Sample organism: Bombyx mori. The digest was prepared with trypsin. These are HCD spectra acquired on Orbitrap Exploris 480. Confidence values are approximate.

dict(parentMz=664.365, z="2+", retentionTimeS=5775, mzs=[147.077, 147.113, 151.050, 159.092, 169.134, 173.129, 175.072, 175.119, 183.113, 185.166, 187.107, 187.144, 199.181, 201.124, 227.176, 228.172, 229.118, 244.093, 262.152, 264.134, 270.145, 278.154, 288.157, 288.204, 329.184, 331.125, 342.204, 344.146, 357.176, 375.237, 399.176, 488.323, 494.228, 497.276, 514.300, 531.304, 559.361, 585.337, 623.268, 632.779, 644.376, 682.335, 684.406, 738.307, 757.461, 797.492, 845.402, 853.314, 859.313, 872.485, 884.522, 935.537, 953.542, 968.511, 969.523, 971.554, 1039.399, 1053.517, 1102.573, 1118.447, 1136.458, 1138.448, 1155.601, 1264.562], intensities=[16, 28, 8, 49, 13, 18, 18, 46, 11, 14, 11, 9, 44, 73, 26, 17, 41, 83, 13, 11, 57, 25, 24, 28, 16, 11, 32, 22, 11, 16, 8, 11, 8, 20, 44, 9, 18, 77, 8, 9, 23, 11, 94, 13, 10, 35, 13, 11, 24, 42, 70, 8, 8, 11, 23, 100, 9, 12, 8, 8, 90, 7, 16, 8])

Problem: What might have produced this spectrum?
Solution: GADLSSLVAPELR (high, 99%)

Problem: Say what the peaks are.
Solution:
| m/z | ion |
|---|---|
| 175.119 | y1 |
| 244.093 | b3 |
| 288.204 | y2 |
| 329.184 | a4 |
| 357.176 | b4 |
| 497.276 | y4-NH3 |
| 514.300 | y4 |
| 585.337 | y5 |
| 684.406 | y6 |
| 797.492 | y7 |
| 884.522 | y8 |
| 953.542 | y9-H2O |
| 971.554 | y9 |
Probable second peptide in the scan: SSILLDVKPWDDETDMK/3 at m/z 664.66, with y1 147.113, b2 175.072, y2 278.154, b3 288.157, y4 494.228, y5 623.268, y9 1136.458, y10 1264.562